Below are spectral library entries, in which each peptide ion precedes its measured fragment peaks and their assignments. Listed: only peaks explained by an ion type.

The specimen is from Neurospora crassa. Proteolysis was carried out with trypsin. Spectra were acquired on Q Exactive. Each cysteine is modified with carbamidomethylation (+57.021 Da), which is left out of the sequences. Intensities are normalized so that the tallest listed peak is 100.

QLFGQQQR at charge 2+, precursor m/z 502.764
Peak: 101.072 / 6 a1
Peak: 112.088 / 8 immonium R-NH3
Peak: 120.081 / 42 immonium F
Peak: 158.093 / 18 y1-NH3
Peak: 175.120 / 100 y1
Peak: 214.155 / 10 a2
Peak: 224.141 / 4 b2-H2O
Peak: 286.151 / 4 y2-NH3
Peak: 303.177 / 2 y2
Peak: 308.667 / 2 y5++
Peak: 431.239 / 5 y3
Peak: 446.235 / 9 b4
Peak: 493.765 / 4 precursor-H2O++
Peak: 559.300 / 2 y4
Peak: 599.288 / 7 y5-NH3
Peak: 616.319 / 23 y5
Peak: 763.387 / 19 y6
How sure: 99%

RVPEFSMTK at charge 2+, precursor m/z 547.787
Peak: 104.053 / 30 immonium M
Peak: 112.088 / 4 immonium R-NH3
Peak: 120.081 / 21 immonium F
Peak: 129.103 / 100 y1-H2O
Peak: 130.087 / 40 y1-NH3
Peak: 147.113 / 54 y1
Peak: 230.151 / 12 y2-H2O
Peak: 233.129 / 7 b4-NH3++
Peak: 248.161 / 33 y2
Peak: 256.177 / 6 b2
Peak: 349.687 / 4 b6-H2O++
Peak: 379.203 / 4 y3
Peak: 482.274 / 31 b4
Peak: 629.341 / 17 b5
Peak: 688.378 / 11 a6
Peak: 698.358 / 15 b6-H2O
Peak: 716.375 / 35 b6
Peak: 819.421 / 48 a7
Peak: 839.391 / 4 y7
Peak: 847.409 / 28 b7
Peak: 920.458 / 22 y8-H2O
Peak: 921.446 / 5 y8-NH3
How sure: 99%

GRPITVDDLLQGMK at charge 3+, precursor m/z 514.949
Peak: 101.072 / 17 immonium Q
Peak: 104.054 / 16 immonium M
Peak: 129.103 / 100 y1-H2O
Peak: 130.087 / 23 y1-NH3
Peak: 147.113 / 36 y1
Peak: 197.104 / 24 b2-NH3
Peak: 214.131 / 16 b2
Peak: 278.154 / 7 y2
Peak: 299.172 / 13 int. LQG
Peak: 335.176 / 33 y3
Peak: 344.145 / 13 int. DDL
Peak: 396.275 / 17 a4
Peak: 424.268 / 21 b4
Peak: 445.223 / 14 y4-H2O
Peak: 446.209 / 26 y4-NH3
Peak: 463.236 / 18 y4
Peak: 497.322 / 15 a5
Peak: 507.306 / 42 b5-H2O
Peak: 525.316 / 45 b5
Peak: 576.322 / 37 y5
Peak: 596.391 / 13 a6
Peak: 624.388 / 10 b6
Peak: 689.404 / 10 y6
Peak: 739.411 / 12 b7
Peak: 804.429 / 12 y7
Peak: 854.438 / 45 b8
Peak: 919.457 / 16 y8
How sure: 99%

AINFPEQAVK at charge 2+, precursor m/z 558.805
Peak: 101.072 / 8 immonium Q
Peak: 102.056 / 4 immonium E
Peak: 120.081 / 22 immonium F
Peak: 129.103 / 55 y1-H2O
Peak: 130.087 / 15 y1-NH3
Peak: 143.119 / 10 int. AV-CO
Peak: 147.113 / 42 y1
Peak: 157.134 / 100 a2
Peak: 171.114 / 6 int. AV
Peak: 185.129 / 76 b2
Peak: 200.141 / 4 int. IN-CO
Peak: 209.092 / 7 int. PE-H2O
Peak: 227.104 / 11 int. PE
Peak: 228.135 / 20 int. IN
Peak: 246.182 / 5 y2
Peak: 299.172 / 29 b3
Peak: 317.218 / 29 y3
Peak: 336.190 / 8 y6++
Peak: 355.162 / 26 int. PEQ
Peak: 426.200 / 25 int. PEQA
Peak: 428.251 / 12 y4-NH3
Peak: 445.279 / 23 y4
Peak: 525.269 / 11 int. PEQAV
Peak: 574.325 / 5 y5
Peak: 671.374 / 47 y6
Peak: 818.442 / 9 y7
Peak: 915.459 / 6 y8-NH3
Peak: 932.486 / 9 y8
How sure: 99%

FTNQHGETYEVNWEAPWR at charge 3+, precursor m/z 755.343
Peak: 101.072 / 5 immonium Q
Peak: 102.056 / 15 immonium E
Peak: 110.072 / 36 immonium H
Peak: 120.081 / 56 immonium F
Peak: 136.076 / 64 immonium Y
Peak: 158.093 / 10 y1-NH3
Peak: 159.092 / 65 immonium W
Peak: 175.120 / 34 y1
Peak: 214.119 / 5 int. VN
Peak: 221.129 / 12 a2
Peak: 237.124 / 11 int. TY-CO
Peak: 249.124 / 8 b2
Peak: 256.145 / 6 int. PW-CO
Peak: 265.119 / 9 int. TY
Peak: 273.136 / 12 int. NW-CO
Peak: 284.140 / 13 int. PW
Peak: 293.113 / 11 int. YE
Peak: 301.128 / 8 int. NW
Peak: 344.173 / 8 y2-NH3
Peak: 361.199 / 7 y2
Peak: 441.226 / 29 y3-NH3
Peak: 458.253 / 54 y3
Peak: 512.266 / 11 y4-NH3
Peak: 529.290 / 100 y4
Peak: 600.289 / 10 a5
Peak: 628.287 / 10 b5
Peak: 640.323 / 12 y5-H2O
Peak: 658.333 / 78 y5
Peak: 685.306 / 6 b6
Peak: 814.350 / 13 b7
Peak: 844.412 / 46 y6
Peak: 897.385 / 15 b8-H2O
Peak: 915.398 / 13 b8
Peak: 941.427 / 15 y7-NH3
Peak: 958.454 / 47 y7
Peak: 1057.524 / 12 y8
Peak: 1207.505 / 19 b10
How sure: 99%